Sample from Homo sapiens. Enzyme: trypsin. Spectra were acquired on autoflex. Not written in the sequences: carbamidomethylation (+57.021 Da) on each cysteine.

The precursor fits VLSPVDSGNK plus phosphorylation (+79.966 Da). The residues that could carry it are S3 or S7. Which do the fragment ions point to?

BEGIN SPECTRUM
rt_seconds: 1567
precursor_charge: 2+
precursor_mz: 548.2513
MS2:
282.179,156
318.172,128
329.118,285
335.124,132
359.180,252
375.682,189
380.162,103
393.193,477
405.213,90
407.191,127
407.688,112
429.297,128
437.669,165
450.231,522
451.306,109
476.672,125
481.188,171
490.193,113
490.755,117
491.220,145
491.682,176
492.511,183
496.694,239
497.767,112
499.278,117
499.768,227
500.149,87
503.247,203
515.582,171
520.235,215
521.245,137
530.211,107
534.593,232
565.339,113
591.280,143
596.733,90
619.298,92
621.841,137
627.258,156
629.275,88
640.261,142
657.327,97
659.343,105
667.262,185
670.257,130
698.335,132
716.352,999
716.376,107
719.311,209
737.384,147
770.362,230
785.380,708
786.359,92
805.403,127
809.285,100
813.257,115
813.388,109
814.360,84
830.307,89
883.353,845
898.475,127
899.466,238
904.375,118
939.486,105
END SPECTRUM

The site is S3, and the peptide is written VLS[Phospho]PVDSGNK. For b3 at 380.162, y5 at 520.235 and y7 at 716.352, S3 gives a match and placement on S7 gives none.

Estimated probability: 99%
Identified fragments: 282.18 b3-H3PO4 | 318.17 y3 | 380.16 b3 | 393.19 y8-H3PO4^2 | 405.21 y4 | 499.28 precursor-H3PO4^2 | 520.24 y5 | 619.30 y6 | 698.34 y7-H2O | 716.35 y7 | 737.38 b8-H3PO4 | 785.38 y8-H3PO4 | 883.35 y8 | 898.48 y9-H3PO4